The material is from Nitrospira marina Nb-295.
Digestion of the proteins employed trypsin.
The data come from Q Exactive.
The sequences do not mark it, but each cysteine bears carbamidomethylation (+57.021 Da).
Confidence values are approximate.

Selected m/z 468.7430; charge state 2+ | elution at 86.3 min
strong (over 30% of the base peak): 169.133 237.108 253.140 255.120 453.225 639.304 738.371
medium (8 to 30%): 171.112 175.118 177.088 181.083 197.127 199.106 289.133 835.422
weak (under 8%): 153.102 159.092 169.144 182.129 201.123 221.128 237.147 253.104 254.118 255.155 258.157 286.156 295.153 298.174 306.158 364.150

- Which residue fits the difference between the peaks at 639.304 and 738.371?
  The gap amounts to 99.067; the matching residue is valine (V) at residue mass 99.068.

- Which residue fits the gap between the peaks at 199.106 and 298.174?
  Spacing 99.068 -> valine (V), residue mass 99.068.

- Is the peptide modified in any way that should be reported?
  No modification to report.

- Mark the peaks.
  y1 at 175.118, y2 at 306.158, y3 at 453.225, y4 at 639.304, y5 at 738.371, y6 at 835.422, b2 at 199.106, b3 at 298.174, y2-NH3 at 289.133, a2 at 171.112, int(PV-CO) at 169.133, int(PV) at 197.127, int(VW-CO) at 258.157, int(VW) at 286.156, immonium W at 159.092

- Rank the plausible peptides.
  #1 TPVWFMR (99%)

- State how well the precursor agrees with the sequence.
  The deviation from the calculated m/z of 468.7416 is +2.9 ppm.

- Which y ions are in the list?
  y1, y2, y3, y4, y5 and y6.

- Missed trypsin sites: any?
  No, none.